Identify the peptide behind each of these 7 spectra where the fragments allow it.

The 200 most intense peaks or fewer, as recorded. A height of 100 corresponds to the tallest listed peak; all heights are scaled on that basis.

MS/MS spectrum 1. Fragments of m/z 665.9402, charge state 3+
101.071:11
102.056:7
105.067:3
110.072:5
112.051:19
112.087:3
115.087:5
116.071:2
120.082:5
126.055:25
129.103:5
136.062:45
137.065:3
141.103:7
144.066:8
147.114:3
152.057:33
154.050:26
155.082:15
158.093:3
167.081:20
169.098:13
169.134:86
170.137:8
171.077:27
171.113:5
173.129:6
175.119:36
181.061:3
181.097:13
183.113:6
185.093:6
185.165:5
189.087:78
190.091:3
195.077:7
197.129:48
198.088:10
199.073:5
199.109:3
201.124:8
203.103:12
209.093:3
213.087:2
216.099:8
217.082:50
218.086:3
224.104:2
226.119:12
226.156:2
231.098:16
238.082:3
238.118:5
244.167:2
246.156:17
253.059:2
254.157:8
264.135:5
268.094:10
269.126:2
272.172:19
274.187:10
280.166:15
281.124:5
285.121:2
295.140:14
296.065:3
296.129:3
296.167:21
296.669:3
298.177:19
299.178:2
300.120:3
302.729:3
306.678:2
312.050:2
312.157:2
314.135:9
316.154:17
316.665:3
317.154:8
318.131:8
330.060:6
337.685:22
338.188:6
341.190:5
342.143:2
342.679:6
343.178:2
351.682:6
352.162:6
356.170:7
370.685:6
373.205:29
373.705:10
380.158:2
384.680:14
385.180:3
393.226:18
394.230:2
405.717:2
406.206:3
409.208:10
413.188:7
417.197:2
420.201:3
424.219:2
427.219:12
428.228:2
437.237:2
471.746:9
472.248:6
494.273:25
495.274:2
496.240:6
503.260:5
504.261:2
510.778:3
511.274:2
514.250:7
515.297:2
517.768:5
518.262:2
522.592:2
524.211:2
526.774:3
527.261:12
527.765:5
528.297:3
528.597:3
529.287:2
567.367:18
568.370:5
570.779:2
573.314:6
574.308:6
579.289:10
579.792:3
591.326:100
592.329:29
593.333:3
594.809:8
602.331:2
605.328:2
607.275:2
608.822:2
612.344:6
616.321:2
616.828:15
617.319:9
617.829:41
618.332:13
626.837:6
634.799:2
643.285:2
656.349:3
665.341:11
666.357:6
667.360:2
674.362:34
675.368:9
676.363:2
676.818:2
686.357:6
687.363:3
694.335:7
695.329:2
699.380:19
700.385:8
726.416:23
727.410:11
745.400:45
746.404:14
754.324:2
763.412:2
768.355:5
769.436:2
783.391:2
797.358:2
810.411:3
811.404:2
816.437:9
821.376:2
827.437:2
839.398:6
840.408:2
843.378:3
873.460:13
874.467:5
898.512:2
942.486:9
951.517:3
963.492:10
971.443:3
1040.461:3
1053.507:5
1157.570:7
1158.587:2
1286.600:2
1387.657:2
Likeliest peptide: SEPVTESQS[Phospho]GAAT[Phospho]PTFAR
Estimated confidence: tentative
Not ruled out: SEPVTES[Phospho]QSGAAT[Phospho]PTFAR - tentative
Taxon: Neurospora crassa
Neutral mass: 1994.799 Da
Peak assignments under the best match: 101.071 [immonium Q], 102.056 [immonium E], 112.087 [immonium R-NH3], 120.082 [immonium F], 158.093 [y_1-NH3+], 175.119 [y_1+], 189.087 [a_2+], 190.091 [a_2+ M+1], 199.073 [b_2-H2O+], 217.082 [b_2+], 218.086 [b_2+ M+1], 246.156 [y_2+], 280.166 [internal-PVT-H2O], 296.065 [internal-S[Phospho]GA], 296.167 [y_5++], 296.669 [y_5++ M+1], 298.177 [internal-PVT], 299.178 [internal-PVT M+1], 300.120 [internal-TES-H2O], 314.135 [b_3+], 318.131 [internal-TES], 337.685 [y_6-H3PO4++], 338.188 [y_6-H3PO4++ M+1], 373.205 [y_7-H3PO4++], 373.705 [y_7-H3PO4++ M+1], 393.226 [y_3+], 394.230 [y_3+ M+1], 413.188 [y_7-H2O++], 417.197 [internal-VTES], 427.219 [internal-EPVT], 437.237 [y_9-H3PO4++], 494.273 [y_4+], 495.274 [y_4+ M+1], 496.240 [b_5-H2O+], 514.250 [b_5+], 573.314 [y_5-H2O+], 591.326 [y_5+], 592.329 [y_5+ M+1], 593.333 [y_5+ M+2], 674.362 [y_6-H3PO4+], 675.368 [y_6-H3PO4+ M+1], 745.400 [y_7-H3PO4+], 746.404 [y_7-H3PO4+ M+1], 754.324 [y_6-H2O+], 816.437 [y_8-H3PO4+], 843.378 [y_7+], 873.460 [y_9-H3PO4+], 874.467 [y_9-H3PO4+ M+1], 971.443 [y_9+], 1040.461 [y_10-H3PO4+]

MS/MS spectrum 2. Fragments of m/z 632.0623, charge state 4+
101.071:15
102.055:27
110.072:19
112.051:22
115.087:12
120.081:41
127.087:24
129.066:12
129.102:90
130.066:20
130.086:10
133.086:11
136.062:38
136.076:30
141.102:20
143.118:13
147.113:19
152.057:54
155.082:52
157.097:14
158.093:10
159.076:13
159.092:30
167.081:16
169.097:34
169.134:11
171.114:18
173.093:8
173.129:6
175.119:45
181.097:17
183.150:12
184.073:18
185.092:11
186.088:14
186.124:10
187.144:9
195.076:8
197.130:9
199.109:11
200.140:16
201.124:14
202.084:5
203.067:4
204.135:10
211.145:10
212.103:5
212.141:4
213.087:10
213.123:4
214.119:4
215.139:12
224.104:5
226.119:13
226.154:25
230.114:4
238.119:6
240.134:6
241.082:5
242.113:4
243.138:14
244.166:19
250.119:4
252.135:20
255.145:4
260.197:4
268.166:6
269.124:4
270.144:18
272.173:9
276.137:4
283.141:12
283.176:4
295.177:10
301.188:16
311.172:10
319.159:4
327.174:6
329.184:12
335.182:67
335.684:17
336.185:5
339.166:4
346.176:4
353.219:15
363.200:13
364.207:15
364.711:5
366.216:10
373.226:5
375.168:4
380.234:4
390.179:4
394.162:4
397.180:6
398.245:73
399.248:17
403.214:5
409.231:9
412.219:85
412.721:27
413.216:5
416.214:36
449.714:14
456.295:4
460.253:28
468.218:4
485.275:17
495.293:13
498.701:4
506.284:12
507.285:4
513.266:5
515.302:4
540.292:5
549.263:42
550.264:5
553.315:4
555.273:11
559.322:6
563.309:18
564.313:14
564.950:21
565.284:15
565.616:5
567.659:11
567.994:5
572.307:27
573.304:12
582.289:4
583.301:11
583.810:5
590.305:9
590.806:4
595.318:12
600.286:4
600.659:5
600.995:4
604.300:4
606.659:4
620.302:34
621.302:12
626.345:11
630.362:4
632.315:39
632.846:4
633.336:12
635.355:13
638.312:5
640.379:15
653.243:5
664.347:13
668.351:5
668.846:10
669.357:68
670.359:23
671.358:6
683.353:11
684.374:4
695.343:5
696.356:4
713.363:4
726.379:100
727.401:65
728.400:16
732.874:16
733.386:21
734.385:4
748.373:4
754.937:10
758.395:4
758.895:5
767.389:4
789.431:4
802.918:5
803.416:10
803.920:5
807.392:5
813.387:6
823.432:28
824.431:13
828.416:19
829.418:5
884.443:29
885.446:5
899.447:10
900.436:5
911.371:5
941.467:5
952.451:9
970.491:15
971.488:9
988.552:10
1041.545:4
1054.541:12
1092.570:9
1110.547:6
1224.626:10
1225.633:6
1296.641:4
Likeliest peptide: KAESPLSDAAAS[Phospho]PKPTAPGPSSPGPK
Estimated confidence: firm
Mods: phosphorylation on S12
Calculated monoisotopic mass: 2524.2210 Da
Taxon: Neurospora crassa
Neutral mass: 2524.220 Da
Peak assignments: 102.055 [immonium E], 129.102 [y_1-H2O+], 130.086 [y_1-NH3+], 147.113 [y_1+], 200.140 [b_2+], 214.119 [internal-AAA], 224.104 [internal-GPS-H2O], 226.119 [internal-APG], 226.154 [y_2-H2O+], 242.113 [internal-GPS], 243.138 [y_5++], 244.166 [y_2+], 252.135 [internal-PGP], 270.144 [internal-PTA], 283.176 [y_3-H2O+], 301.188 [y_3+], 311.172 [b_3-H2O+], 329.184 [b_3+], 335.182 [y_7++], 335.684 [y_7++ M+1], 336.185 [y_7++ M+2], 339.166 [internal-PGPS], 398.245 [y_4+], 399.248 [y_4+ M+1], 403.214 [y_9-H2O++], 412.219 [y_9++], 412.721 [y_9++ M+1], 416.214 [b_4+], 485.275 [y_5+], 495.293 [internal-PKPTA], 513.266 [b_5+], 555.273 [y_6-NH3+], 572.307 [y_6+], 604.300 [b_13-H3PO4++], 626.345 [b_6+], 668.351 [b_14-H3PO4++], 669.357 [y_7+], 670.359 [y_7+ M+1], 671.358 [y_7+ M+2], 696.356 [b_7-NH3+], 726.379 [y_8+], 802.918 [b_17-H3PO4++], 803.416 [b_17-H3PO4++ M+1], 803.920 [b_17-H3PO4++ M+2], 807.392 [b_16-H2O++], 823.432 [y_9+], 824.431 [y_9+ M+1], 828.416 [b_8+], 829.418 [b_8+ M+1], 899.447 [b_9+], 900.436 [b_18++], 970.491 [b_10+], 971.488 [b_10+ M+1], 1092.570 [y_12+], 1110.547 [b_12-H3PO4+]

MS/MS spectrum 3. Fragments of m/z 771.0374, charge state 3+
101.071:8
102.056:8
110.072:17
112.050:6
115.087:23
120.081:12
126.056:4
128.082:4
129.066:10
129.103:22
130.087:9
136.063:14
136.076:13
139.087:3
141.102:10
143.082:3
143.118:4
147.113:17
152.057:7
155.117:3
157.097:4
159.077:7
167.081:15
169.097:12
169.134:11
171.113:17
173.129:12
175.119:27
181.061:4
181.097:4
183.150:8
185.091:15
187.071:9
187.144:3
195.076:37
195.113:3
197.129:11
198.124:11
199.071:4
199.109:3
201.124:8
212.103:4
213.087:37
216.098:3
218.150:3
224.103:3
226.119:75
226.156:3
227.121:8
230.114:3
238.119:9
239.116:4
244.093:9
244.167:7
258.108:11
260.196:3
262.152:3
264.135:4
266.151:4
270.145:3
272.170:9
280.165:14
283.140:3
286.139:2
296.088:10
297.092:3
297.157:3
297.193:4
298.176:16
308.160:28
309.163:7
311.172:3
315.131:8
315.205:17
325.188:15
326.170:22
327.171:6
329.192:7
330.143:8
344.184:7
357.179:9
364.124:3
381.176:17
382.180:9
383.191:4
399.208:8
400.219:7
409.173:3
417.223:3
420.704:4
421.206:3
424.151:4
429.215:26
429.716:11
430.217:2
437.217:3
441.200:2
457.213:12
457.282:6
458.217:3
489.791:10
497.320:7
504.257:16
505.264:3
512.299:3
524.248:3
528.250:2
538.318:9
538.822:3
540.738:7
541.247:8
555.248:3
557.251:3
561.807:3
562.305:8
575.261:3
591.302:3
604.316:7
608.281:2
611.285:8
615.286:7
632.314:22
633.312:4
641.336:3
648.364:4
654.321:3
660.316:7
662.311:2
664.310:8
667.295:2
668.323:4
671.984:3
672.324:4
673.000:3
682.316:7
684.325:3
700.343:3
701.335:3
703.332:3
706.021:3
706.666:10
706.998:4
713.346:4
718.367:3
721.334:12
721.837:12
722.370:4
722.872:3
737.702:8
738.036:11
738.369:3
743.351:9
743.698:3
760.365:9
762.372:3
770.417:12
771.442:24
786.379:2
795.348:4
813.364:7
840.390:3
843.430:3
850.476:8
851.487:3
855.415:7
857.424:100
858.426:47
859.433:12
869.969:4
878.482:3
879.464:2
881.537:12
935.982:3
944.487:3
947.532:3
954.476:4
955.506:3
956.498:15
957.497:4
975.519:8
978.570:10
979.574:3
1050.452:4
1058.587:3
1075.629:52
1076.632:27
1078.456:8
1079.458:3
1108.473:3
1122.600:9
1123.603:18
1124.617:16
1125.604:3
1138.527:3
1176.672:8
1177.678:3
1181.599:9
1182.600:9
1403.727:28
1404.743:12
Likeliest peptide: [Acetyl]-STIMASS[Phospho]PTHTPPPSTVPRPK
Estimated confidence: speculative
Not ruled out: [Acetyl]-S[Phospho]TIMASSPTHTPPPSTVPRPK - speculative; [Acetyl]-STIMASSPTHT[Phospho]PPPSTVPRPK - speculative; [Acetyl]-ST[Phospho]IMASSPTHTPPPSTVPRPK - speculative
Neutral mass: 2310.090 Da
Peak assignments under the best match: 102.056 [a_1+], 110.072 [immonium H], 129.103 [y_1-H2O+], 130.087 [y_1-NH3+], 147.113 [y_1+], 213.087 [b_2-H2O+], 226.156 [y_2-H2O+], 244.167 [y_2+], 326.170 [b_3-H2O+], 327.171 [b_3-H2O+ M+1], 344.184 [b_3+], 457.213 [b_4-H2O+], 458.217 [b_4-H2O+ M+1], 489.791 [y_9++], 497.320 [y_4+], 528.250 [b_5-H2O+], 538.318 [y_10++], 538.822 [y_10++ M+1], 615.286 [b_6-H2O+], 648.364 [y_12-H2O++], 869.969 [y_17-H3PO4++], 978.570 [y_9+], 979.574 [y_9+ M+1], 1058.587 [y_10-NH3+], 1075.629 [y_10+], 1076.632 [y_10+ M+1], 1138.527 [b_11-H3PO4+], 1176.672 [y_11+], 1177.678 [y_11+ M+1]

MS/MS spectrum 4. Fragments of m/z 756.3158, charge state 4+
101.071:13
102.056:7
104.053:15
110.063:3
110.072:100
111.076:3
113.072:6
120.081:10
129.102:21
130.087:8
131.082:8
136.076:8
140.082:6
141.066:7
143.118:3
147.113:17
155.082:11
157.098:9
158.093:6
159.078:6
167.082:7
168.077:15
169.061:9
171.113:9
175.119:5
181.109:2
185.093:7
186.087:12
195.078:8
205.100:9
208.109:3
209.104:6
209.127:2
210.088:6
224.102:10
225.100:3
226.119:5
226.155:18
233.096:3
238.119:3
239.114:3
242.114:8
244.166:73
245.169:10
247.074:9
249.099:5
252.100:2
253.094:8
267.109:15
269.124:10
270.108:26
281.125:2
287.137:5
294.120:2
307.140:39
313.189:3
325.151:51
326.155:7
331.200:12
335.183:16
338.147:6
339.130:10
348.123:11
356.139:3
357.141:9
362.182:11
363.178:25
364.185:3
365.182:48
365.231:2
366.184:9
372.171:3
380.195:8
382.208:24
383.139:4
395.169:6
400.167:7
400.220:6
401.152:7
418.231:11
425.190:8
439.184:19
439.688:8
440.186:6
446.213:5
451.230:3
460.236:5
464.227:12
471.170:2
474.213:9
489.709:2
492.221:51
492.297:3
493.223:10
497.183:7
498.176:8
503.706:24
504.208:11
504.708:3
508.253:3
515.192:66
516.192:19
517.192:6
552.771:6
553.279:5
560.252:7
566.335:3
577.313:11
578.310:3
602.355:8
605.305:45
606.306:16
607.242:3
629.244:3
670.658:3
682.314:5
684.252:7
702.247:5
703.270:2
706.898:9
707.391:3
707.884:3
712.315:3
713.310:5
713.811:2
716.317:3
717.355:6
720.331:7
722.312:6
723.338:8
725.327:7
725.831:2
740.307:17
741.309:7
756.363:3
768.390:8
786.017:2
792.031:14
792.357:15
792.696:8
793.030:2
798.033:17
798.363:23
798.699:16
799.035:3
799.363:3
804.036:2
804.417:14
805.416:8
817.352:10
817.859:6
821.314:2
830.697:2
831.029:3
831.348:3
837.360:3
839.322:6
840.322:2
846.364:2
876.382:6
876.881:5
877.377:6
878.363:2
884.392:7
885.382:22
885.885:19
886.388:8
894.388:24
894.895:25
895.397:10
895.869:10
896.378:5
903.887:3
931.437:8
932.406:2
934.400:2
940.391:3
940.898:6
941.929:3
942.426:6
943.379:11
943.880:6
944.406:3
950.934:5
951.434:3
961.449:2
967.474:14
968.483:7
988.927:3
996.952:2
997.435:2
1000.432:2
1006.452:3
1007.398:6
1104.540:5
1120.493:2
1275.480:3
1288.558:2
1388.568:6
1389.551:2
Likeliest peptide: QGTMDPGAHELPGS[Phospho]DTEDHYSDAISSPK
Estimated confidence: good
Not ruled out: QGTMDPGAHELPGSDT[Phospho]EDHYSDAISSPK - speculative
Mods: phosphorylation on S14
Calculated monoisotopic mass: 3021.2335 Da
Taxon: Neurospora crassa
Neutral mass: 3021.234 Da
Peak assignments under the best match: 101.071 [a_1+], 102.056 [immonium E], 104.053 [immonium M], 110.072 [immonium H], 111.076 [immonium H M+1], 129.102 [y_1-H2O+], 130.087 [y_1-NH3+], 131.082 [internal-GT-CO], 136.076 [immonium Y], 141.066 [internal-GT-H2O], 147.113 [y_1+], 155.082 [internal-PG], 157.098 [y_3-H2O++], 158.093 [a_2+], 159.078 [internal-GT], 167.082 [internal-SP-H2O], 168.077 [b_2-H2O+], 169.061 [b_2-NH3+], 181.109 [internal-AH-CO], 185.093 [internal-SP], 186.087 [b_2+], 205.100 [internal-TM-CO], 209.104 [internal-AH], 225.100 [internal-DH-CO], 226.119 [internal-PGA], 226.155 [y_2-H2O+], 233.096 [internal-TM], 239.114 [internal-HE-CO], 244.166 [y_2+], 245.169 [y_2+ M+1], 247.074 [internal-MD], 249.099 [internal-HE-H2O], 253.094 [internal-DH], 267.109 [internal-HE], 269.124 [b_3-H2O+], 270.108 [b_3-NH3+], 287.137 [b_3+], 313.189 [y_3-H2O+], 331.200 [y_3+], 338.147 [internal-AHE], 348.123 [internal-TMD], 362.182 [internal-HEL-H2O], 363.178 [internal-PGAH], 364.185 [internal-PGAH M+1], 380.195 [internal-HEL], 395.169 [internal-GAHE], 400.167 [b_4-H2O+], 400.220 [y_4-H2O+], 401.152 [b_4-NH3+], 418.231 [y_4+], 439.184 [b_9-H2O++], 439.688 [b_9-H2O++ M+1], 440.186 [b_9-H2O++ M+2], 451.230 [internal-AHEL], 492.221 [internal-PGAHE], 493.223 [internal-PGAHE M+1], 503.706 [b_10-H2O++], 504.208 [b_10-H2O++ M+1], 504.708 [b_10-H2O++ M+2], 515.192 [b_5-H2O+], 516.192 [b_5-H2O+ M+1], 517.192 [b_5-H2O+ M+2], 552.771 [y_10++], 560.252 [b_11-H2O++], 602.355 [y_6+], 605.305 [internal-PGAHEL], 606.306 [internal-PGAHEL M+1], 629.244 [y_17+++], 716.317 [y_13-H2O++], 725.327 [y_13++], 725.831 [y_13++ M+1], 740.307 [b_8-H2O+], 741.309 [b_8-H2O+ M+1], 804.417 [y_8+], 805.416 [y_8+ M+1], 817.352 [y_15-H3PO4++], 817.859 [y_15-H3PO4++ M+1], 830.697 [y_23+++], 831.029 [y_23+++ M+1], 877.377 [b_9-H2O+], 878.363 [b_9-NH3+], 894.388 [y_17-H3PO4++], 894.895 [y_17-H3PO4++ M+1], 895.397 [y_17-H3PO4++ M+2], 943.379 [y_17++], 943.880 [y_17++ M+1], 950.934 [y_18-H3PO4++], 951.434 [y_18-H3PO4++ M+1], 967.474 [y_9+], 968.483 [y_9+ M+1], 1007.398 [b_10-NH3+], 1104.540 [y_10+], 1120.493 [b_11-NH3+]

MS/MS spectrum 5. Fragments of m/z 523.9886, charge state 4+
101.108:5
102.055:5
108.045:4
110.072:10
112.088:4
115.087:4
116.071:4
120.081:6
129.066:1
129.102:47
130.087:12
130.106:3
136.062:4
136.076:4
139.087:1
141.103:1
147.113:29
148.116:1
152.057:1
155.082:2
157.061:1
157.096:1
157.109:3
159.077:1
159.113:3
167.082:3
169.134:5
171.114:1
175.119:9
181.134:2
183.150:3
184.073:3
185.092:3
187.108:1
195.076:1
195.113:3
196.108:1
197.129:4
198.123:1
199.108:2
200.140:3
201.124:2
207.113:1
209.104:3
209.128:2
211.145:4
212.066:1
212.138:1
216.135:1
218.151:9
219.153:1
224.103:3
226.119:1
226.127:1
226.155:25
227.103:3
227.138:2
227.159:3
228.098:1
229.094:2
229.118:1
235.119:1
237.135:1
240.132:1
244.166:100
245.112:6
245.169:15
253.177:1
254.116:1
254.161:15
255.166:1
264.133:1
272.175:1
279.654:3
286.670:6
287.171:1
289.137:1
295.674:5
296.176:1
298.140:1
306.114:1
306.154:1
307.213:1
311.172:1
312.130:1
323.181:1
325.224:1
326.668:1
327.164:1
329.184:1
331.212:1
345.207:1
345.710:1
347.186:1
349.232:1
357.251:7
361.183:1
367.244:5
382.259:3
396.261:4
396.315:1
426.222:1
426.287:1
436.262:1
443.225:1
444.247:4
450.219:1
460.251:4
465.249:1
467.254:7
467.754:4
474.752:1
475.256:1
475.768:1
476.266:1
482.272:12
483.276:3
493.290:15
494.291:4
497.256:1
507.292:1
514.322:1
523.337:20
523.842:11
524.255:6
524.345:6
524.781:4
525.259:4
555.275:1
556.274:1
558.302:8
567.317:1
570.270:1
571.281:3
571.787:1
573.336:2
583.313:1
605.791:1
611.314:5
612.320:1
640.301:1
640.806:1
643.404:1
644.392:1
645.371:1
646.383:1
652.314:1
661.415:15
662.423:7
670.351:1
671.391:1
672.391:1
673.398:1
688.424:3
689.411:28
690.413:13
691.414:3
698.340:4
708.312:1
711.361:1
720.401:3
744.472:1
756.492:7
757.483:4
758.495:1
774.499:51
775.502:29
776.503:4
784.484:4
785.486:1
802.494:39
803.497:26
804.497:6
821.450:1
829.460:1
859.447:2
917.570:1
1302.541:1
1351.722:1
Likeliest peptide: RPLDESSS[Phospho]PSRNDQPEAK
Estimated confidence: fair
Not ruled out: RPLDESS[Phospho]SPSRNDQPEAK - speculative
Taxon: Neurospora crassa
Neutral mass: 2091.925 Da
Peak assignments under the best match: 101.108 [immonium K], 102.055 [immonium E], 112.088 [immonium R-NH3], 129.102 [y_1-H2O+], 130.087 [y_1-NH3+], 130.106 [y_1-H2O+ M+1], 147.113 [y_1+], 148.116 [y_1+ M+1], 175.119 [b_3-H2O++], 200.140 [y_2-H2O+], 201.124 [y_2-NH3+], 218.151 [y_2+], 219.153 [y_2+ M+1], 237.135 [b_2-NH3+], 254.161 [b_2+], 255.166 [b_2+ M+1], 329.184 [y_3-H2O+], 347.186 [y_3+], 349.232 [b_3-H2O+], 367.244 [b_3+], 444.247 [y_4+], 465.249 [b_4-NH3+], 482.272 [b_4+], 483.276 [b_4+ M+1], 555.275 [y_5-NH3+], 556.274 [y_5-NH3+ M+1], 571.281 [y_10++], 571.787 [y_10++ M+1], 605.791 [y_11-H3PO4++], 611.314 [b_5+], 612.320 [b_5+ M+1], 670.351 [a_6+], 698.340 [b_6+]

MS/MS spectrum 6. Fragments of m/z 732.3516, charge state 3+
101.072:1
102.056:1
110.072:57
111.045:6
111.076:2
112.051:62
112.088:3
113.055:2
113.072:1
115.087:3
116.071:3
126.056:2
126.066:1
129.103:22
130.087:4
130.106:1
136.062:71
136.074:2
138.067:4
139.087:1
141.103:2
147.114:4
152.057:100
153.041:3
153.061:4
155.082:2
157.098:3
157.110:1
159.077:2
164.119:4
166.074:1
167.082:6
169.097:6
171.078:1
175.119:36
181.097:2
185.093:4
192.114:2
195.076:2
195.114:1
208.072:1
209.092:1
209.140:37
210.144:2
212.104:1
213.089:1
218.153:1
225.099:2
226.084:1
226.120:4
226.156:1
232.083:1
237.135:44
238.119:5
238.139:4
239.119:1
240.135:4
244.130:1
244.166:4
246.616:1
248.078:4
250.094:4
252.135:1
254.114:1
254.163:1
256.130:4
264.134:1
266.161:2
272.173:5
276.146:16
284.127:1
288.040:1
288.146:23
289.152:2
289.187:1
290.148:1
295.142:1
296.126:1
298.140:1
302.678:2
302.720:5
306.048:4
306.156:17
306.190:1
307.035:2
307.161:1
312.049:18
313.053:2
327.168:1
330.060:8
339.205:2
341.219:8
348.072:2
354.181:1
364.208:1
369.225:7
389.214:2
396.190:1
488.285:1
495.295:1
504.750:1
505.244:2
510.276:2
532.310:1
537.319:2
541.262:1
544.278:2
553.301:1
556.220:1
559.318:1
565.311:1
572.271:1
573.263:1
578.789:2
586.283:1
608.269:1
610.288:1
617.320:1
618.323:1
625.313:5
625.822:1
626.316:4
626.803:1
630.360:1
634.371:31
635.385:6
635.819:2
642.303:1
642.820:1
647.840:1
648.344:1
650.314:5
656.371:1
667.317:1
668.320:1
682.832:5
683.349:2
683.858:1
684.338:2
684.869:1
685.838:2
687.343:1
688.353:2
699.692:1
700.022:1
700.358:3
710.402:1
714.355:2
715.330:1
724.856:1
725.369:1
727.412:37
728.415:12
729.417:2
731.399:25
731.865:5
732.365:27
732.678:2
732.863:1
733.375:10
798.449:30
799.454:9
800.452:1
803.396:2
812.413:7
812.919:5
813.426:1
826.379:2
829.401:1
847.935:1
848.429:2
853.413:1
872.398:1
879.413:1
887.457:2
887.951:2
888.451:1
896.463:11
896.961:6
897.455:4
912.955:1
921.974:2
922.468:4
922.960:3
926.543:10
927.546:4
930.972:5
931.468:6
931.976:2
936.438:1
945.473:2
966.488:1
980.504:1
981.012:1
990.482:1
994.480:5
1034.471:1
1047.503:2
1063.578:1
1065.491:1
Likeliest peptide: HVS[Phospho]PAGTGNGSSHKAPAAVVDR
Estimated confidence: firm
Mods: phosphorylation on S3
Calculated monoisotopic mass: 2194.0280 Da
Taxon: Neurospora crassa
Neutral mass: 2194.033 Da
Peak assignments: 110.072 [immonium H], 111.076 [immonium H M+1], 112.088 [immonium R-NH3], 157.110 [y_1-H2O+], 175.119 [y_1+], 195.114 [y_3++], 209.140 [a_2+], 210.144 [a_2+ M+1], 226.120 [internal-PAG], 237.135 [b_2+], 238.139 [b_2+ M+1], 240.135 [internal-APA], 290.148 [y_2+], 306.156 [b_3-H3PO4+], 307.161 [b_3-H3PO4+ M+1], 327.168 [internal-PAGT], 339.205 [internal-PAAV], 341.219 [internal-AAVV], 364.208 [y_7++], 389.214 [y_3+], 488.285 [y_4+], 532.310 [y_10++], 553.301 [internal-PAAVVD], 559.318 [y_5+], 630.360 [y_6+], 647.840 [y_13++], 648.344 [y_13++ M+1], 650.314 [b_14-H3PO4++], 685.838 [b_15-H3PO4++], 699.692 [p-H3PO4+++], 700.022 [p-H3PO4+++ M+1], 700.358 [p-H3PO4+++ M+2], 727.412 [y_7+], 728.415 [y_7+ M+1], 729.417 [y_7+ M+2], 798.449 [y_8+], 799.454 [y_8+ M+1], 800.452 [y_8+ M+2], 812.413 [y_17++], 812.919 [y_17++ M+1], 813.426 [y_17++ M+2], 847.935 [y_18++], 848.429 [y_18++ M+1], 887.457 [y_19-H2O++], 887.951 [y_19-H2O++ M+1], 888.451 [y_19-H2O++ M+2], 896.463 [y_19++], 896.961 [y_19++ M+1], 897.455 [y_19++ M+2], 926.543 [y_9+], 927.546 [y_9+ M+1], 930.972 [y_20-H3PO4++], 931.468 [y_20-H3PO4++ M+1], 931.976 [y_20-H3PO4++ M+2], 980.504 [y_21-H3PO4++], 981.012 [y_21-H3PO4++ M+1], 1034.471 [b_12-H3PO4+]

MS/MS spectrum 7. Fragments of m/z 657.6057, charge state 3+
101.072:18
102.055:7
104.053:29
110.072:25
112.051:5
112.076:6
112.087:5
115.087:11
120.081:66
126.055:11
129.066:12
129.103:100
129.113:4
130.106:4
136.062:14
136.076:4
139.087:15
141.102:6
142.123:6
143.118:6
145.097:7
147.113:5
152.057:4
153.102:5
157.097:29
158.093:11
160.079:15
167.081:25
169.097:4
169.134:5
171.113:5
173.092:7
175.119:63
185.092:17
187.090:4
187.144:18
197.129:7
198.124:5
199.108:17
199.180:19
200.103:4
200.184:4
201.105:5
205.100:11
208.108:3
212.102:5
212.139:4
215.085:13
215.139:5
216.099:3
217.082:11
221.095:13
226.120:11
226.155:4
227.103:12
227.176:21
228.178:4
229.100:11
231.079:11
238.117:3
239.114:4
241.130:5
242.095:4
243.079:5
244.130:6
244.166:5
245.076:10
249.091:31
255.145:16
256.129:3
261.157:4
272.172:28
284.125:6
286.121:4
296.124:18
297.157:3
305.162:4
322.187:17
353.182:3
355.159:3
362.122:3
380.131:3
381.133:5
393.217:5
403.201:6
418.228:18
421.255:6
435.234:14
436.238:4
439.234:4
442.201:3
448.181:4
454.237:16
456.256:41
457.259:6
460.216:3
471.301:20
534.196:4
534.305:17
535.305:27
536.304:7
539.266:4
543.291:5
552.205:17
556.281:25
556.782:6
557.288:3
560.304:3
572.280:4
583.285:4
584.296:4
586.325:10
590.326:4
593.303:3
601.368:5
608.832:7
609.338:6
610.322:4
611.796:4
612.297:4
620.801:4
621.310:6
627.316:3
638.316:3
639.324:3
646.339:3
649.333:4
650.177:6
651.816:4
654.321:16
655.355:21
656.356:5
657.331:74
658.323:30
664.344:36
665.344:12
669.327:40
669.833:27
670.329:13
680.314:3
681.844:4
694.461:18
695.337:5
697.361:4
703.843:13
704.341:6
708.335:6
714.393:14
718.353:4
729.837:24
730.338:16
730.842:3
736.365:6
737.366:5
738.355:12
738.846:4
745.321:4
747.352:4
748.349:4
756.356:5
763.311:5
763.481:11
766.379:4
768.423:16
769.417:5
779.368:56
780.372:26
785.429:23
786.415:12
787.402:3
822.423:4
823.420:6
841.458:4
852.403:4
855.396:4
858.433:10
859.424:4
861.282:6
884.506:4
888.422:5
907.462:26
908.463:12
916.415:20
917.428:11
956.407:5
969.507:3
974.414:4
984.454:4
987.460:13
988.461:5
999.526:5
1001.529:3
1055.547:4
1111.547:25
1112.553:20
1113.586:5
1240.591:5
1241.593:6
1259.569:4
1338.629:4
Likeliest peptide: M[Oxidation]TMSS[Phospho]PEGFKDENVFR
Estimated confidence: good
Not ruled out: M[Oxidation]TMS[Phospho]SPEGFKDENVFR - speculative
Mods: oxidation on M1 and phosphorylation on S5
Calculated monoisotopic mass: 1969.7951 Da
Taxon: Neurospora crassa
Neutral mass: 1969.795 Da
Peak assignments under the best match: 102.055 [immonium E], 104.053 [immonium M], 112.087 [immonium R-NH3], 120.081 [immonium F], 129.113 [immonium R], 158.093 [y_1-NH3+], 175.119 [y_1+], 185.092 [b_2-CH4SO+], 221.095 [a_2+], 231.079 [b_2-H2O+], 249.091 [b_2+], 284.125 [internal-PEG], 305.162 [y_2-NH3+], 322.187 [y_2+], 362.122 [b_3-H2O+], 380.131 [b_3+], 421.255 [y_3+], 454.237 [y_7++], 535.305 [y_4+], 536.304 [y_4+ M+1], 556.281 [y_9++], 556.782 [y_9++ M+1], 557.288 [y_9++ M+2], 611.796 [y_10-H2O++], 612.297 [y_10-H2O++ M+1], 620.801 [y_10++], 646.339 [y_5-H2O+], 664.344 [y_5+], 665.344 [y_5+ M+1], 669.327 [y_11++], 669.833 [y_11++ M+1], 670.329 [y_11++ M+2], 703.843 [y_12-H3PO4++], 704.341 [y_12-H3PO4++ M+1], 747.352 [y_13-H3PO4++], 779.368 [y_6+], 780.372 [y_6+ M+1], 907.462 [y_7+], 908.463 [y_7+ M+1], 1111.547 [y_9+], 1112.553 [y_9+ M+1], 1240.591 [y_10+], 1241.593 [y_10+ M+1]

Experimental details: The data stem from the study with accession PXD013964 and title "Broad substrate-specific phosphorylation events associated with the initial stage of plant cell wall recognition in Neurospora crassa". The sample was obtained from Neurospora crassa. Digested with trypsin. Mass spectrometer used: Q Exactive.